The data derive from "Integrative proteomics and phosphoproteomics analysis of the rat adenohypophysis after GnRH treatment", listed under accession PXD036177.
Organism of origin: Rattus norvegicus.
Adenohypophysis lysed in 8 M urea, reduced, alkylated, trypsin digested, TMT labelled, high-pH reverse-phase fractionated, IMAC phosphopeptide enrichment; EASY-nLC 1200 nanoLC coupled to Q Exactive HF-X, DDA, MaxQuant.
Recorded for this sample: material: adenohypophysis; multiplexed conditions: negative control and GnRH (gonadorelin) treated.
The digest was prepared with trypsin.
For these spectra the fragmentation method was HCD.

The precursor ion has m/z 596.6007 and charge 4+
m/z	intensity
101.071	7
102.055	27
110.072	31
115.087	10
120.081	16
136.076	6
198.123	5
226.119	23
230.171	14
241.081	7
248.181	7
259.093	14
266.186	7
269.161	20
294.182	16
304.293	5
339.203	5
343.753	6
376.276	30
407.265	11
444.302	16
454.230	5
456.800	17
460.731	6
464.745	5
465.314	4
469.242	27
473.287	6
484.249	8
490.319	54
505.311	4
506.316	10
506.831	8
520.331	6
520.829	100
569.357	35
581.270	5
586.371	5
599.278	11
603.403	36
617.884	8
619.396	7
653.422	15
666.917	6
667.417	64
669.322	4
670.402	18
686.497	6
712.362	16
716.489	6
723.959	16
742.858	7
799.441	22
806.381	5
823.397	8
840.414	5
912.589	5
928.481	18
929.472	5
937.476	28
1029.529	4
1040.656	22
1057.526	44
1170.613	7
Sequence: [+229.1629]-K[+229.1629]VPEQPPVLPQLDSQHL
Est. probability: 99%
Other contenders: none found
Modifications: a TMT 6/10/11-plex tag on the N-terminus and a TMT 6/10/11-plex tag on K1
Intensity explained: 56%
Cleavages seen: 11 of 16
From protein: Nucleobindin-1 (Nucb1, Q63083)
Precursor neutral mass: 2382.374 Da
Interpreted peaks: 101.071 (Imm-Q); 102.055 (Imm-E); 110.072 (Imm-H); 198.123 (QP-28 internal); 226.119 (QP internal); 230.171 (whole tag); 269.161 (y2); 294.182 (PPV internal); 339.203 (LPQ internal); 343.753 (b2^2); 407.265 (PPVL internal); 454.230 (VPEQ internal); 456.800 (b4^2); 460.731 (y8-17^2); 469.242 (y8^2); 484.249 (y4); 520.829 (b5^2); 569.357 (b6^2); 581.270 (y5-18); 599.278 (y5); 617.884 (b7^2); 667.417 (b8^2); 669.322 (PQLDSQ internal); 686.497 (b2); 712.362 (y6); 723.959 (b9^2); 823.397 (y7-17); 912.589 (b4); 937.476 (y8); 1040.656 (b5)